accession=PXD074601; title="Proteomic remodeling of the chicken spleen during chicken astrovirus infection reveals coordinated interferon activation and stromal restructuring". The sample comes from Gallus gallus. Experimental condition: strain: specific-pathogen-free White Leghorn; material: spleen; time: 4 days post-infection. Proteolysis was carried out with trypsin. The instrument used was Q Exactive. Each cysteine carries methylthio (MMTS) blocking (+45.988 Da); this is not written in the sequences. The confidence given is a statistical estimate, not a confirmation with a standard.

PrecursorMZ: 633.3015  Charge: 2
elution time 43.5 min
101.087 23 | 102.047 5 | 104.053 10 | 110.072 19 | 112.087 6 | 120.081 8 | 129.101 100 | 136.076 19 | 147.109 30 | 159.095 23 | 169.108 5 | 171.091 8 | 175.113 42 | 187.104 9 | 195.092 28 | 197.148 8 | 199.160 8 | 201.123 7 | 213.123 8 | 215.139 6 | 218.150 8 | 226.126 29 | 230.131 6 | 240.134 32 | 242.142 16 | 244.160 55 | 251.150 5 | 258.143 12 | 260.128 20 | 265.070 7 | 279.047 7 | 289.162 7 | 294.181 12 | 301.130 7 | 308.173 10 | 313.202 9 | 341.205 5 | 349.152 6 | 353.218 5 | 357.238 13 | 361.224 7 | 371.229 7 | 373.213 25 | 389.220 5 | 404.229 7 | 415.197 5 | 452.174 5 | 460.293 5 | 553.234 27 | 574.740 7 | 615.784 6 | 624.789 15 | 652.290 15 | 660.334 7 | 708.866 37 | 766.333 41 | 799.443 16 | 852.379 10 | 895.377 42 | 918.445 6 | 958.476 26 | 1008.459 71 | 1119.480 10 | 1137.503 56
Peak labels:
452.174: y3
652.290: y5
766.333: y6
895.377: y7
1008.459: y8
1137.503: y9
258.143: b2
371.229: b3
240.134: b2-H2O
353.218: b3-H2O
624.789: p-NH3++
112.087: R-NH3 immonium
ID: KELENVTQCR (prob. 99%)
Precursor error: -1.5 ppm
Explained intensity: 28%
Taxon: Gallus gallus
Precursor neutral mass: 1264.588 Da